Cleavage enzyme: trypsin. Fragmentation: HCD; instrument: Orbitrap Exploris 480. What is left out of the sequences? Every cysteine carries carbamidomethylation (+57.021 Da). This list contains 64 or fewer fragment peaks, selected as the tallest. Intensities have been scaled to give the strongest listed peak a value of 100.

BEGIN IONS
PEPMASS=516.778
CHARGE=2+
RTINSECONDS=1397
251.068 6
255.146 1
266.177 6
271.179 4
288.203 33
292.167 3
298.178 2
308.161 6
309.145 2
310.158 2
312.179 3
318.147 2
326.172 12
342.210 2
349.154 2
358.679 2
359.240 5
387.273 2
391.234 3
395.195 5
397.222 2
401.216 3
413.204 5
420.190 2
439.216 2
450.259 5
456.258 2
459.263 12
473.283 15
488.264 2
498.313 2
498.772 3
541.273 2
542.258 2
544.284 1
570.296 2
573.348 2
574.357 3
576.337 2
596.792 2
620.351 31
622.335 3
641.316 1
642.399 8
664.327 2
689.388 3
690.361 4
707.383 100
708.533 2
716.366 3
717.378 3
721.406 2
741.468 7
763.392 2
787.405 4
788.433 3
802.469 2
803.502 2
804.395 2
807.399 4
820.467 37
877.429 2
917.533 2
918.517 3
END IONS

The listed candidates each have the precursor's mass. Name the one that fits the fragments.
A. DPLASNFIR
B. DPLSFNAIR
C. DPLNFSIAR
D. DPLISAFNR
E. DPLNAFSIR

B (DPLSFNAIR). Matched b and y ions stand at 6 for A, 9 for B, 7 for C, 5 for D and 6 for E.

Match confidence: high, 99%
Assigned peaks:
- y(6), 707.383
- y(7), 820.467
- y(2), 288.203
- y(5), 620.351
- y(4), 473.283
- b(3), 326.172
- y(8)(2+), 459.263
- b(3)-18, 308.161
- b(4), 413.204
- y(3), 359.240
- y(8)-18(2+), 450.259
- b(4)-18, 395.195
- y(2)-17, 271.179
- y(6)-17, 690.361
- a(3), 298.178
- y(4)-17, 456.258
- y(3)-17, 342.210
- SFNA internal, 420.190
- b(5)-18, 542.258